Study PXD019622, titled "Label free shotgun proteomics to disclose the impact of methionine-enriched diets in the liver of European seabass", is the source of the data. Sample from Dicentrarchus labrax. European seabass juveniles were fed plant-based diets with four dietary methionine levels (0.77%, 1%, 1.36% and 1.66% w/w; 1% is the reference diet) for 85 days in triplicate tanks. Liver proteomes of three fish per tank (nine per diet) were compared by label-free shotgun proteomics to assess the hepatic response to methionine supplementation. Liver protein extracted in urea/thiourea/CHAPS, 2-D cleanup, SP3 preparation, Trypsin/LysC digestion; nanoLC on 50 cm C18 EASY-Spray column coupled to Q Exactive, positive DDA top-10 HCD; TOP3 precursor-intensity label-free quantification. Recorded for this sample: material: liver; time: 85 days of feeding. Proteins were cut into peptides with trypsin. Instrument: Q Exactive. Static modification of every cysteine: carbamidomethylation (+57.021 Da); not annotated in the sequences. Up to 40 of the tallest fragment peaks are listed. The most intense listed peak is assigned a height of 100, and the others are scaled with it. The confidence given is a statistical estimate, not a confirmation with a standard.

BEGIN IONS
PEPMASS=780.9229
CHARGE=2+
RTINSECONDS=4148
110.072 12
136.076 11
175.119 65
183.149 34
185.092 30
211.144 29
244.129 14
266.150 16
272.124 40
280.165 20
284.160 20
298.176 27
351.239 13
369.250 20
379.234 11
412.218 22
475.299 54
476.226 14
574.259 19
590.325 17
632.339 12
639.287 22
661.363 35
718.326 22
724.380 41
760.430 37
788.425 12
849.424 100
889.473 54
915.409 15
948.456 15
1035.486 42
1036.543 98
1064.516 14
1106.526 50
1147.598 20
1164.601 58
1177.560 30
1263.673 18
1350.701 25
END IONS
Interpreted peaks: y1 = 175.119; a2 = 183.149; int(PS) = 185.092; b2 = 211.144; int(PSV-H2O) = 266.150; b3-H2O = 280.165; int(PSV) = 284.160; b3 = 298.176; b4-H2O = 379.234; int(PSVQ) = 412.218; y4 = 475.299; y5 = 590.325; y11 2+ = 632.339; y6 = 661.363; y13 2+ = 724.380; y7 = 760.430; y8 = 889.473; y9 = 1036.543; y10 = 1164.601; y11 = 1263.673; y12 = 1350.701
Candidate: LPSVQFEVADATKR
Confidence: 99%
Elemental formula: C69H113N19O22
Mass error: +0.3 ppm
Share of listed intensity explained: 60%
Backbone bonds with an ion: 11 of 13
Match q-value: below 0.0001
Protein match: phosphoethanolamine N-methyltransferase (pmt, A0A8C4GPJ6)
Protein positions: 327-340
Taxon: Dicentrarchus labrax
Neutral mass: 1559.831 Da
Order taken from the database: A11-K13